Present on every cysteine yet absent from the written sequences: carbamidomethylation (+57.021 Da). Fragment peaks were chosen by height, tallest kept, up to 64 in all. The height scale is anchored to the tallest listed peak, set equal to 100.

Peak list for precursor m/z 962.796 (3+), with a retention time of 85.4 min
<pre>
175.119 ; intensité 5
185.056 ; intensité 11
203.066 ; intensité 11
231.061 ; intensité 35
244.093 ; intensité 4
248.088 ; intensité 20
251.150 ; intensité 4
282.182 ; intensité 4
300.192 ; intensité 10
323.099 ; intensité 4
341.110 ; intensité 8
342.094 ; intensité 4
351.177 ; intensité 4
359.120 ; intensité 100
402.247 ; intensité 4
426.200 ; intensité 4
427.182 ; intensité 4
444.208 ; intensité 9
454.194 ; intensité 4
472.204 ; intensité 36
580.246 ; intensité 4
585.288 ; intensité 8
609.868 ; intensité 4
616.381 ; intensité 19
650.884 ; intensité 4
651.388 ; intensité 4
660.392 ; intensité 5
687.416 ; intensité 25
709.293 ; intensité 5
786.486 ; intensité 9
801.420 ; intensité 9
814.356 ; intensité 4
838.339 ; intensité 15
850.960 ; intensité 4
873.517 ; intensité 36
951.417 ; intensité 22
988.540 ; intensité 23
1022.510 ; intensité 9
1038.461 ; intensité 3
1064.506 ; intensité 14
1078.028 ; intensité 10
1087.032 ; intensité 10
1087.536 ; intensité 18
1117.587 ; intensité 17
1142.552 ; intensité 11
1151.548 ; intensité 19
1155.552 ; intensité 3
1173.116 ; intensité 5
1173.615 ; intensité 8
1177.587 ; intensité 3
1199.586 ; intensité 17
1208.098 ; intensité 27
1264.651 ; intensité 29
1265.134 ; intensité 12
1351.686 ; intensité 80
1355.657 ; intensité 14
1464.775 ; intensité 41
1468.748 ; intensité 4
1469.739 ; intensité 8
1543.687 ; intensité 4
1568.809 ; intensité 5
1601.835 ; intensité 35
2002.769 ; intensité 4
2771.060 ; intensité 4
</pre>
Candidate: DDQILEENDNVHISFEDSVATLQVR (prob. 0.99)
Modified residues: none; Theoretical neutral mass: 2885.3679 Da; Explained intensity: 76%; Bond coverage: 19 of 24; Protein match: Titin (Ttn, A2ASS6); Residues: 5972-5996; Organism: Mus musculus; Measured neutral mass: 2885.366 Da; Residues whose order the peaks leave open: N8-N10, T21-L22, Q23-V24
Assignments: 359.120 (b3); 1351.686 (y12); 1464.775 (y13); 472.204 (b4); 873.517 (y8); 1601.835 (y14); 231.061 (b2); 1264.651 (y11); 1208.098 (y21++); 687.416 (y6); 988.540 (y9); 1151.548 (y20++); 616.381 (y5); 1087.536 (y19++ isotope); 1117.587 (y10); 1199.586 (y21-NH3++); 1142.552 (y20-H2O++); 203.066 (a2); 1078.028 (y19-H2O++); 1087.032 (y19++); 786.486 (y7); 444.208 (a4); 1022.510 (y18++); 801.420 (y14++); 341.110 (b3-H2O); 585.288 (b5); 175.119 (y1); 402.247 (y3); 850.960 (y15++); 351.177 (internal-NVH); 251.150 (internal-HI); 244.093 (internal-DQ); 454.194 (b4-H2O); 342.094 (b3-NH3)

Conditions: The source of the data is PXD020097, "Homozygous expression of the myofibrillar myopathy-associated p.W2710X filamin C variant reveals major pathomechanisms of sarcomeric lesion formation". Species of origin: Mus musculus. The study examines homozygous knock-in mice carrying the myofibrillar myopathy-associated filamin C p.W2711X truncation to uncover mechanisms of sarcomeric lesion formation. Type I and type II fibers were laser-microdissected from soleus muscle of homozygous and wild-type mice and compared by label-free spectral-counting proteomics. Sample conditions: material: soleus muscle fiber sarcoplasm, laser-microdissected; extract: tryptic digest. The digesting enzyme was trypsin. The instrument in this experiment was Q Exactive.